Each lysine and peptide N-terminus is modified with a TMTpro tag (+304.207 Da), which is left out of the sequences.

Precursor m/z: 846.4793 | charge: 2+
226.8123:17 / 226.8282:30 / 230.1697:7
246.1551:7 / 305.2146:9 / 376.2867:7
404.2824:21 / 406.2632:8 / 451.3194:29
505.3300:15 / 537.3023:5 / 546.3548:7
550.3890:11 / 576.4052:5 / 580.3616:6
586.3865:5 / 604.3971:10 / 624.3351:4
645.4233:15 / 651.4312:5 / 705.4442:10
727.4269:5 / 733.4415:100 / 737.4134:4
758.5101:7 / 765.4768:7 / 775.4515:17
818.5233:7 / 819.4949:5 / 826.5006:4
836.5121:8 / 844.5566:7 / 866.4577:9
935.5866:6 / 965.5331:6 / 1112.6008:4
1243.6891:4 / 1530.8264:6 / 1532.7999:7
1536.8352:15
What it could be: {"TMSLEVFEK": "confident"}
PTMs: only the fixed ones
Elemental formula: C64[13C]14H128N12[15N]4O22S
Monoisotopic mass: 1690.9461 Da
Precursor mass error: -1.2 ppm
Matched intensity: 21%
Bond coverage: 8 of 8
Measured neutral mass: 1690.944 Da
Peak annotations:
y1	451.3194
tag ion	305.2146
b5	866.4577
b1	406.2632
y2	580.3616
b6	965.5331
y3	727.4269
b2	537.3023
b7	1112.6008
b3	624.3351
b4	737.4134
y4	826.5006

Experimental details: Digestion of the proteins employed trypsin. Instrument | Orbitrap Fusion Lumos.